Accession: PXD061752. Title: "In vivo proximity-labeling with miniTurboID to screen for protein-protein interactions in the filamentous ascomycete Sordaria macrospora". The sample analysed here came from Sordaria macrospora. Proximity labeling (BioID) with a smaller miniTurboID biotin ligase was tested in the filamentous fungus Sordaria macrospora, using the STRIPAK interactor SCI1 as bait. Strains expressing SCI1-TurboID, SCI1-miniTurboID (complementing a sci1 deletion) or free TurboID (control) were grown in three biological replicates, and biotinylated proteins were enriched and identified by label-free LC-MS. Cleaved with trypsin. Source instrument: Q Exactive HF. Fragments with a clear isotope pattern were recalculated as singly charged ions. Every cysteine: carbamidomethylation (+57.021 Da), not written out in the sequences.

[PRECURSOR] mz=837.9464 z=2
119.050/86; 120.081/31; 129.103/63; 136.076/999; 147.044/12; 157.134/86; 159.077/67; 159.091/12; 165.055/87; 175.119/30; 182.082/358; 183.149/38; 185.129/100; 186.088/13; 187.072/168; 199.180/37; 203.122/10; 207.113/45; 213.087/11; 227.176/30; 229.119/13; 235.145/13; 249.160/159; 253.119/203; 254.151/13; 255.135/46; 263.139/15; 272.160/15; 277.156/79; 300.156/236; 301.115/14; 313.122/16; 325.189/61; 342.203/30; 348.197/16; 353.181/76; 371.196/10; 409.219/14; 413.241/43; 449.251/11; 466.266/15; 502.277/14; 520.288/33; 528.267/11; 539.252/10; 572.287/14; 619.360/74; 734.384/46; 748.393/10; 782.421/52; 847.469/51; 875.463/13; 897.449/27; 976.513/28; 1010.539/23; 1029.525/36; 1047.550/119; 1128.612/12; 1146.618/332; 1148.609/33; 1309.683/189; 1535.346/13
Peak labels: 182.082 -> y1, 253.119 -> y2, 187.072 -> b2, 300.156 -> b3, 413.241 -> b4, 528.267 -> b5, 875.463 -> b8, 976.513 -> b9, 1047.550 -> b10, 1146.618 -> b11, 1309.683 -> b12, 1128.612 -> b11-H2O, 159.077 -> a2, 272.160 -> a3, 847.469 -> a8, 157.134 -> int. AL-CO, 185.129 -> int. AL, 199.180 -> int. LL-CO, 213.087 -> int. DP, 227.176 -> int. LL, 229.119 -> int. LD, 235.145 -> int. VY-CO, 249.160 -> int. YI-CO, 263.139 -> int. VY, 277.156 -> int. YI, 342.203 -> int. LLD, 409.219 -> int. HTAV, 449.251 -> int. PIHT, 520.288 -> int. PIHTA, 619.360 -> int. PIHTAV, 136.076 -> immonium Y
Candidate peptides:
1. DALLDPIHTAVYIAY (probable)
PTMs: none
Elemental formula: C79H119N17O23
Error: +7.0 ppm
Matched intensity: 78%
Bond coverage: 11 of 14
Protein: Translocon Sec61/SecY plug domain-containing protein (SMACR_05120, A0A8S8ZMM1)
Location: 353-367
Protein's organism: Sordaria macrospora
Precursor neutral mass: 1673.878 Da
Specificity: one end was not made by the enzyme